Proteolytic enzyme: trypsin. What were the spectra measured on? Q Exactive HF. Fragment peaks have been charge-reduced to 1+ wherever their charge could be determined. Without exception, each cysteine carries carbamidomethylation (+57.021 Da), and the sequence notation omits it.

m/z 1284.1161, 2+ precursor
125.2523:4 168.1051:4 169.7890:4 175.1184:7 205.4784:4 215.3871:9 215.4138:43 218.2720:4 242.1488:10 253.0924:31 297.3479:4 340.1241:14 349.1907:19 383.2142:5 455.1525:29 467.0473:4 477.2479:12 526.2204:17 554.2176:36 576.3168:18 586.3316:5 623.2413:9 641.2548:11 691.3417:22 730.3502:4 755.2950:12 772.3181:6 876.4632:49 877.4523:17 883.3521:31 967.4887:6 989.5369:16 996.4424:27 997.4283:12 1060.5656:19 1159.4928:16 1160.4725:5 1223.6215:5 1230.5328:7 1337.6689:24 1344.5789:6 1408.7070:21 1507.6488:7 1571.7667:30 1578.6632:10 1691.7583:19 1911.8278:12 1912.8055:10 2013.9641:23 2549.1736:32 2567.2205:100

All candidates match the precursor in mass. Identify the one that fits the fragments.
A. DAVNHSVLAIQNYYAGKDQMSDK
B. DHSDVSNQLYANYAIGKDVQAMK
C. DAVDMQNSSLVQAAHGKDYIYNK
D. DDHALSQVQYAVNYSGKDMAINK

Candidate B, DHSDVSNQLYANYAIGKDVQAMK. Matched b and y ions per candidate: 0 for A, 25 for B, 0 for C and 5 for D.

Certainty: secure
Annotated peaks: 242.1488 internal QL | 253.0924 b2 | 340.1241 b3 | 349.1907 y3 | 455.1525 b4 | 477.2479 y4 | 526.2204 a5 | 554.2176 b5 | 576.3168 y5 | 623.2413 b6-H2O | 641.2548 b6 | 691.3417 y6 | 755.2950 b7 | 876.4632 y8 | 883.3521 b8 | 989.5369 y9 | 996.4424 b9 | 1060.5656 y10 | 1159.4928 b10 | 1223.6215 y11 | 1230.5328 b11 | 1337.6689 y12 | 1344.5789 b12 | 1408.7070 y13 | 1507.6488 b13 | 1571.7667 y14 | 1578.6632 b14 | 1691.7583 b15 | 2567.2205 prec